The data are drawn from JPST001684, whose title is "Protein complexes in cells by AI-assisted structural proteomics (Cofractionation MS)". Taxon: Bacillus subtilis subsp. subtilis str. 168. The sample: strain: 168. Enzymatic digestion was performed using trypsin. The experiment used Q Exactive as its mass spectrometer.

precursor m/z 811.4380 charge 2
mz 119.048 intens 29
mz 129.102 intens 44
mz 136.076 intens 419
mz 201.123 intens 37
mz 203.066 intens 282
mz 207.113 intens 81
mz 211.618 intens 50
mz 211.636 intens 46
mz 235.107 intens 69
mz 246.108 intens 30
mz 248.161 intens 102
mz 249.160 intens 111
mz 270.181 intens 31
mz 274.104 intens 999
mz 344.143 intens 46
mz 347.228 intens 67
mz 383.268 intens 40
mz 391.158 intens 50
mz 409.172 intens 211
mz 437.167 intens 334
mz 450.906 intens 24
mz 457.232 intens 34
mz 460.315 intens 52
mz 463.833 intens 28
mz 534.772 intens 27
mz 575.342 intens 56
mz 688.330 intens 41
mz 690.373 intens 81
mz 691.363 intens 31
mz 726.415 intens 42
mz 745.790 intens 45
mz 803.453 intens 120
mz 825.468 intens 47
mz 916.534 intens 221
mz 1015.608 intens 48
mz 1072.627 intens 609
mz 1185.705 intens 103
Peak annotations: 274.104 -> b3 | 1072.627 -> y10 | 136.076 -> immonium Y | 437.167 -> b4 | 203.066 -> b2 | 916.534 -> y8 | 409.172 -> a4 | 803.453 -> y7 | 1185.705 -> y11 | 248.161 -> y2 | 207.113 -> AY-CO internal | 690.373 -> y6 | 235.107 -> AY internal | 347.228 -> y3 | 575.342 -> y5 | 460.315 -> y4 | 1015.608 -> y9 | 344.143 -> IDD internal | 129.102 -> y1-H2O | 688.330 -> b7-H2O | 383.268 -> IGVL internal | 201.123 -> VT internal | 457.232 -> LIDD internal | 270.181 -> IGV internal | 246.108 -> a3
Interpretation: SDAYIGVLIDDLVTK, 0.99
Theoretical neutral mass: 1620.8611 Da
Error: +0.2 ppm
Share of listed intensity explained: 89%
Cleavages seen: 12 of 14
Protein's organism: Bacillus subtilis
Observed mass: 1620.861 Da
Residues whose order the peaks leave open: S1-D2, T14-K15